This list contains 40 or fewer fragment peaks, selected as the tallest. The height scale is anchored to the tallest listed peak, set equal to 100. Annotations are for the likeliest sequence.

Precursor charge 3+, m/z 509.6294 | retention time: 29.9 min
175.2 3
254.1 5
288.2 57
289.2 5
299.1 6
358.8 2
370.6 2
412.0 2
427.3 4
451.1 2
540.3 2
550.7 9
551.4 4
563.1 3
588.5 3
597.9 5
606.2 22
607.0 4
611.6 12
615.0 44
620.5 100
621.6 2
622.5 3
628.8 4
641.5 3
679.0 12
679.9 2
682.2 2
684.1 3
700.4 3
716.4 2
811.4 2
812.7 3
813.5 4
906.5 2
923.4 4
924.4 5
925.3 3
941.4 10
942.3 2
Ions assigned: y1 = 175.2; y2 = 288.2; y5 = 588.5; y6 = 716.4; y10^2+ = 550.7; y11^2+ = 615.0; y12^2+ = 679.0; b2 = 299.1; b3 = 427.3; b4 = 540.3; b7 = 811.4; b10^2+ = 563.1; b11^2+ = 620.5; y11-18^2+ or y11-17^2+ = 606.2; b5 or b11-18^2+ = 611.6
Proposed sequence: (cam)-LKQLAAEQGKDIR [good]
Formula: C65H115N21O21
Theoretical neutral mass: 1525.8576 Da
Error: +5.7 ppm
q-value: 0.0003
Precursor neutral mass: 1525.866 Da
Residues whose order the peaks leave open: A5-E7, G9-K10

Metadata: The biological source of the sample is Mus musculus. Conditions of this sample: material: heart ventricle lysate. Protein digestion was performed with trypsin. Data were collected with CID fragmentation on LTQ Orbitrap Discovery. Fragments were measured at unit resolution, so match them within 0.5 m/z.